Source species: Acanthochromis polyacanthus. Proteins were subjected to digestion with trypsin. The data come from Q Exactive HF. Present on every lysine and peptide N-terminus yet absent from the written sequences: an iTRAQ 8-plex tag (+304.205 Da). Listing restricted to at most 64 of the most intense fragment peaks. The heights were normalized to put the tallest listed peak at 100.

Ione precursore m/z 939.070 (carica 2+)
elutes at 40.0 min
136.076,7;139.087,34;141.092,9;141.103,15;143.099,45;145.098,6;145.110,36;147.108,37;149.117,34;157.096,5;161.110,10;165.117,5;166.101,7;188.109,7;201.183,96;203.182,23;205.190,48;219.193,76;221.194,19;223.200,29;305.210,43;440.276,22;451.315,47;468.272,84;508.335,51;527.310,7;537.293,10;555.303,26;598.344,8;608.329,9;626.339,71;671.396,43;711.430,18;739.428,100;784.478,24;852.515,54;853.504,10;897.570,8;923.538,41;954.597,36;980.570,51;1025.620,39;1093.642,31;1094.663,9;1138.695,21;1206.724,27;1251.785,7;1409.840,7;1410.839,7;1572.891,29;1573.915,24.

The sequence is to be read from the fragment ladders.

The precursor appears at m/z 939.070 with charge 2+; its neutral mass is 1876.125 Da.

Stepping through the y ions from the C-terminus, beginning from water plus a proton (19.018):
y1 451.315: +432.297 = K(+304.21)
y2 508.335: +57.020 = G
y3 671.396: +163.061 = Y
y4 784.478: +113.082 = L/I
y5 897.570: +113.092 = L/I
y6 954.597: +57.027 = G
y7 1025.620: +71.023 = A
y8 1138.695: +113.075 = L/I
y9 1251.785: +113.090 = L/I
y11 1409.840: +158.055 = a gap that fits A + S, or G + T (order open)
Last y -> MH+ (whole peptide): 467.29 = Y with the terminal +304.21

b ladder, read from the N-terminal end, beginning with a proton (1.007):
b1 468.272: +467.265 = Y with the terminal +304.21
b2 555.303: +87.031 = S
b3 626.339: +71.036 = A
b4 739.428: +113.089 = L/I
b5 852.515: +113.087 = L/I
b6 923.538: +71.023 = A
b7 980.570: +57.032 = G
b8 1093.642: +113.072 = L/I
b9 1206.724: +113.082 = L/I
Last b -> MH+ - H2O (whole peptide): 652.40 = an unassigned stretch

It matches YSALIAGIIYGK, which is 1876.128 Da by calculation. The masses do not tell L from I, so that choice is not read from the ladders.

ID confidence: very strong
Ion assignments: b4 (739.43), b1 (468.27), b3 (626.34), b5 (852.52), b7 (980.57), y2 (508.34), y1 (451.32), tag ion (305.21), y3 (671.40), b6 (923.54), y7 (1025.62), y6 (954.60), b8 (1093.64), b9 (1206.72), b2 (555.30), y4 (784.48), a1 (440.28), y8 (1138.70), a4 (711.43), b2-H2O (537.29), b3-H2O (608.33), y5 (897.57), a3 (598.34), y9 (1251.79), y11 (1409.84), y11 13C (1410.84), immonium Y (136.08), a2 (527.31)